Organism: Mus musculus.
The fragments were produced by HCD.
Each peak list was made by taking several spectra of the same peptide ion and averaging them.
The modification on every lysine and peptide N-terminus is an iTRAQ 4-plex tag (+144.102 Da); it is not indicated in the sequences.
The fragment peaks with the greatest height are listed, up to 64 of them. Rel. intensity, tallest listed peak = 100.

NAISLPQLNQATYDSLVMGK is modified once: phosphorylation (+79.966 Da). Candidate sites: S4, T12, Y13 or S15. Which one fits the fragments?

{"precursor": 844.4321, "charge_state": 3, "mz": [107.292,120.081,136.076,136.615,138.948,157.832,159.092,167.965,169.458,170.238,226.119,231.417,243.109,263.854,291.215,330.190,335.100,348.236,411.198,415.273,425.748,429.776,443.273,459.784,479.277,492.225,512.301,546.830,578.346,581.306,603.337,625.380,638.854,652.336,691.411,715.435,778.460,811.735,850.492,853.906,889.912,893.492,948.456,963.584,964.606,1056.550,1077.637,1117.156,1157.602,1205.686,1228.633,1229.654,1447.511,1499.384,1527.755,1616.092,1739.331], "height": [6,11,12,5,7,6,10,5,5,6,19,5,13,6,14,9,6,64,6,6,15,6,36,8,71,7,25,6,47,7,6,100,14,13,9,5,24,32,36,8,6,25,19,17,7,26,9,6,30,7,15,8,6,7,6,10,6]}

Ion evidence (b7+ at 948.456, y9+ at 1157.602 and y10+ at 1228.633) fits S4, not T12. The ions b7+ at 948.456, y8+ at 1056.550 and y9+ at 1157.602 fit S4 and not Y13. Localization to S4 is in line with y7+ at 893.492, y8+ at 1056.550 and y9+ at 1157.602; localization to S15 is not. Result: site S4, NAIS[+79.9663]LPQLNQATYDSLVMGK.

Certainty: 0.99
Fragment ions:
625.380 b5-H3PO4+
479.277 y3+
348.236 y2+
578.346 y4+
443.273 b3+
850.492 b7-H3PO4+
1157.602 y9+
1056.550 y8+
512.301 b4-H3PO4+
893.492 y7+
778.460 y6+
226.119 int. PQ
948.456 b7+
963.584 b8-H3PO4+
1228.633 y10+
291.215 y1+
652.336 int. PQLNQA
243.109 int. NQ
136.076 immonium Y
330.190 b2+
1229.654 y10+ iso1
1205.686 b10-H3PO4+
581.306 int. PQLNQ
415.273 a3+